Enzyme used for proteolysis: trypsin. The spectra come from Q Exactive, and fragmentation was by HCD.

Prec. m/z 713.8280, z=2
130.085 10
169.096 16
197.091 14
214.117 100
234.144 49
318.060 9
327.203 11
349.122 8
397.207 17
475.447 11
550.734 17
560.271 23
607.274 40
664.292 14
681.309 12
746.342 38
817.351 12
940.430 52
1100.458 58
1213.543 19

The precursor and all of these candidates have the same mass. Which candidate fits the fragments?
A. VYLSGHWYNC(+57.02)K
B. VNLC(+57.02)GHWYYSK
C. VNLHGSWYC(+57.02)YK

Choice B (VNLC(+57.02)GHWYYSK). Number of matched b and y ions: 1 for A, 13 for B and 7 for C.

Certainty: 99%
Fragment annotation:
* 234.144 = y2
* 397.207 = y3
* 560.271 = y4
* 746.342 = y5
* 940.430 = y7
* 1100.458 = y8
* 550.734 = y8^2
* 1213.543 = y9
* 607.274 = y9^2
* 664.292 = y10^2
* 214.117 = b2
* 327.203 = b3
* 681.309 = b6
* 130.085 = y1-17
* 197.091 = b2-17